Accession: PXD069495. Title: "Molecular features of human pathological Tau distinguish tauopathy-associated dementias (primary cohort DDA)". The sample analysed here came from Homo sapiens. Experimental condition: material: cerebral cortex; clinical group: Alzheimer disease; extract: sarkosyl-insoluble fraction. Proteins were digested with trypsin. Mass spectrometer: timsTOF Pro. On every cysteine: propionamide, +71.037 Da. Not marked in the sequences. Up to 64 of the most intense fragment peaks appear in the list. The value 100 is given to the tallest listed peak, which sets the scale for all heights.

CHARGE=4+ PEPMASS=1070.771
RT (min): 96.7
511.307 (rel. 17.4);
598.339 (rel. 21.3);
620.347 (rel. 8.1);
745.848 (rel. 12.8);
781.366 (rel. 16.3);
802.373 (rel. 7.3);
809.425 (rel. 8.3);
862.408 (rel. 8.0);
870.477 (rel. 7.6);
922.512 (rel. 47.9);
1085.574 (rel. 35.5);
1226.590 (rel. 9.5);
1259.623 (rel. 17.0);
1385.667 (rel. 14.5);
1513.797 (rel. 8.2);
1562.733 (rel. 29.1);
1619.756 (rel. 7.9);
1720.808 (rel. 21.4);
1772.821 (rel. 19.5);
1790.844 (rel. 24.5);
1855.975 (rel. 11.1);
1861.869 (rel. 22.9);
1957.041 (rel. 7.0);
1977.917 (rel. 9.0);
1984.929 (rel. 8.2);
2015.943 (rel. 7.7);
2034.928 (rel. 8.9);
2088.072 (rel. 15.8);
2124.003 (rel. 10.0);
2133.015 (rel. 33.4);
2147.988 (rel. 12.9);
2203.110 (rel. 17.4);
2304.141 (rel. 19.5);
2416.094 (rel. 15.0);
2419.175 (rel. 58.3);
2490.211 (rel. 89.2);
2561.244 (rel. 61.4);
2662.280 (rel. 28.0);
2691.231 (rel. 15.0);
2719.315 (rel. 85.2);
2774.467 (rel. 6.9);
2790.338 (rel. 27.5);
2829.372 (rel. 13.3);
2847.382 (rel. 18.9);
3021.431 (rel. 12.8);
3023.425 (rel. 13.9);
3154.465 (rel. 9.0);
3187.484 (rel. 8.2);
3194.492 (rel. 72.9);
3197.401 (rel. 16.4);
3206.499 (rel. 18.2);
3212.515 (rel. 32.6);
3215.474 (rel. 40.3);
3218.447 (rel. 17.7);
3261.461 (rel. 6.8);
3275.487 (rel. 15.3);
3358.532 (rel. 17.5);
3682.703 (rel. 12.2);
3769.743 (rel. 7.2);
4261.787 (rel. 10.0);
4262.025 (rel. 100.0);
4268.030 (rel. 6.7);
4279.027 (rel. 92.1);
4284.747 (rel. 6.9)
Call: IHFISPNIYCCGAGTAADTDMTTQLISSNLELHSLSTGR
Match confidence: confident
Modifications: only the fixed ones
Calculated monoisotopic mass: 4279.0348 Da
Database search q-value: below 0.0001
From protein: Proteasome subunit beta type-7 (PSMB7, Q99436)
Location: 77-115
Species: Homo sapiens
Precursor neutral mass: 4279.055 Da
Residues the ladder does not order: I1-I4, P6-N7, T23-L25, I26-E31, L32-R39
Fragment ions:
511.307 (rel. 17.4) (b4);
598.339 (rel. 21.3) (b5);
620.347 (rel. 8.1) (?);
745.848 (rel. 12.8) (b12++);
781.366 (rel. 16.3) (b13++);
802.373 (rel. 7.3) (?);
809.425 (rel. 8.3) (b7);
862.408 (rel. 8.0) (?);
870.477 (rel. 7.6) (y8);
922.512 (rel. 47.9) (b8);
1085.574 (rel. 35.5) (b9);
1226.590 (rel. 9.5) (?);
1259.623 (rel. 17.0) (b10);
1385.667 (rel. 14.5) (?);
1513.797 (rel. 8.2) (y14);
1562.733 (rel. 29.1) (?);
1619.756 (rel. 7.9) (?);
1720.808 (rel. 21.4) (?);
1772.821 (rel. 19.5) (b16-H2O);
1790.844 (rel. 24.5) (b16);
1855.975 (rel. 11.1) (y17);
1861.869 (rel. 22.9) (b17);
1957.041 (rel. 7.0) (y18);
1977.917 (rel. 9.0) (?);
1984.929 (rel. 8.2) (?);
2015.943 (rel. 7.7) (b37-H2O++);
2034.928 (rel. 8.9) (?);
2088.072 (rel. 15.8) (y19);
2124.003 (rel. 10.0) (?);
2133.015 (rel. 33.4) (?);
2147.988 (rel. 12.9) (?);
2203.110 (rel. 17.4) (y20);
2304.141 (rel. 19.5) (y21);
2416.094 (rel. 15.0) (?);
2419.175 (rel. 58.3) (y22);
2490.211 (rel. 89.2) (y23);
2561.244 (rel. 61.4) (y24);
2662.280 (rel. 28.0) (y25);
2691.231 (rel. 15.0) (?);
2719.315 (rel. 85.2) (y26);
2774.467 (rel. 6.9) (?);
2790.338 (rel. 27.5) (y27);
2829.372 (rel. 13.3) (y28-H2O);
2847.382 (rel. 18.9) (y28);
3021.431 (rel. 12.8) (y29);
3023.425 (rel. 13.9) (?);
3154.465 (rel. 9.0) (?);
3187.484 (rel. 8.2) (?);
3194.492 (rel. 72.9) (?);
3197.401 (rel. 16.4) (?);
3206.499 (rel. 18.2) (?);
3212.515 (rel. 32.6) (?);
3215.474 (rel. 40.3) (?);
3218.447 (rel. 17.7) (?);
3261.461 (rel. 6.8) (?);
3275.487 (rel. 15.3) (?);
3358.532 (rel. 17.5) (y31);
3682.703 (rel. 12.2) (y34);
3769.743 (rel. 7.2) (y35);
4261.787 (rel. 10.0) (?);
4262.025 (rel. 100.0) (?);
4268.030 (rel. 6.7) (?);
4279.027 (rel. 92.1) (?);
4284.747 (rel. 6.9) (?)